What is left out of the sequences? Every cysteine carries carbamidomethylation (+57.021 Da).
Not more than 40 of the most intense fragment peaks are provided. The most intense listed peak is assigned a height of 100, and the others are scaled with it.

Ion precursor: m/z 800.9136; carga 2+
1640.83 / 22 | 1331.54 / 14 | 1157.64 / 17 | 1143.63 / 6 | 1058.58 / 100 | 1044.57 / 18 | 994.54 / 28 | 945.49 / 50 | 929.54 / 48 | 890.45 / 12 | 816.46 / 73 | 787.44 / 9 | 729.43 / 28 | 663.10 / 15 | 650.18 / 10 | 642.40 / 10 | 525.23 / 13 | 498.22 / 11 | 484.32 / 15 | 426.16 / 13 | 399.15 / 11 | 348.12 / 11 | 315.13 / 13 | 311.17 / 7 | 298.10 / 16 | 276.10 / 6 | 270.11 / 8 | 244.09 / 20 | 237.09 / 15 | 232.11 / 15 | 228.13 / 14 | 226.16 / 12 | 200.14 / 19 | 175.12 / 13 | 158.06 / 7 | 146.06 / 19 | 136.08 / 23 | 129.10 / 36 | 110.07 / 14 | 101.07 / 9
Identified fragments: 175.12 is y1 +R | 484.32 is y4 +PIV | 642.40 is y6 +GT | 729.43 is y7 +S | 816.46 is y8 +S | 929.54 is y9 +L | 1058.58 is y10 +E | 298.10 is b3-H2O | 426.16 is b4-H2O | 525.23 is b5-H2O | 200.14 is int(QV-CO) | 228.13 is int(QV) | 244.09 is int(DQ) | 315.13 is int(ADQ) | 101.07 is Imm-Q
Assignment: EADQVELSSGTPIVR
Certainty: high
Mods: none
Share of listed intensity explained: 50%
Cleavages seen: 7 of 14
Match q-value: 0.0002
Source protein: Uncharacterized protein (Tb11.02.0980, Q386G2)
Protein positions: 544-558
Residues whose order the peaks leave open: E1-V5, G10-T11, P12-V14

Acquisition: The origin of the sample is Trypanosoma brucei. Sample details: material: cells; time: bloodstream form. Digestion was done with trypsin. Run on Q Exactive. Note that fragments of known charge are reported as if singly charged.